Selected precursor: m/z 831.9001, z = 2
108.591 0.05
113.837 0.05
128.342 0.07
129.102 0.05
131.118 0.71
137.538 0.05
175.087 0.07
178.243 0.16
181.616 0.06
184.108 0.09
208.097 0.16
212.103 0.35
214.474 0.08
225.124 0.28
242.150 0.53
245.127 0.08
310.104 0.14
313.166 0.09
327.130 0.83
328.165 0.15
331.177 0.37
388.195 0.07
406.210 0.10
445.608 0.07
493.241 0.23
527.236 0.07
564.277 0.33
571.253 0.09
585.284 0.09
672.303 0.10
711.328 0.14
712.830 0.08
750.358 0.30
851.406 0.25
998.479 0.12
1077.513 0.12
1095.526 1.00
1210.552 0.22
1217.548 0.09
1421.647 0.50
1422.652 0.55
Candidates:
* LQPNDPFTWASGW[+15.9949]K (confidence 75%)
Measured neutral mass: 1661.786 Da
Annotated peaks:
108.591 0.05 unassigned
113.837 0.05 unassigned
128.342 0.07 unassigned
129.102 0.05 y(1)-H2O
131.118 0.71 unassigned
137.538 0.05 unassigned
175.087 0.07 unassigned
178.243 0.16 unassigned
181.616 0.06 unassigned
184.108 0.09 internal PN-CO
208.097 0.16 unassigned
212.103 0.35 internal PN
214.474 0.08 unassigned
225.124 0.28 b(2)-NH3
242.150 0.53 b(2)
245.127 0.08 internal PF
310.104 0.14 unassigned
313.166 0.09 unassigned
327.130 0.83 internal PND
328.165 0.15 unassigned
331.177 0.37 y(2)-H2O
388.195 0.07 y(3)-H2O
406.210 0.10 y(3)
445.608 0.07 unassigned
493.241 0.23 y(4)
527.236 0.07 unassigned
564.277 0.33 y(5)
571.253 0.09 internal PNDPF
585.284 0.09 unassigned
672.303 0.10 internal PNDPFT
711.328 0.14 y(12)++
712.830 0.08 unassigned
750.358 0.30 y(6)
851.406 0.25 y(7)
998.479 0.12 y(8)
1077.513 0.12 y(9)-H2O
1095.526 1.00 y(9)
1210.552 0.22 y(10)
1217.548 0.09 unassigned
1421.647 0.50 y(12)
1422.652 0.55 y(12) isotope

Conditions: Sampled organism(s): Prevotella intermedia ATCC 25611 = DSM 20706. Sample details: strain: ATCC 25611; medium: brain-heart infusion and tryptic soy broth with hemin, vitamin K and cysteine; time: 24 h growth. Protease used: trypsin. Measurements were performed with Orbitrap Fusion Lumos as the instrument.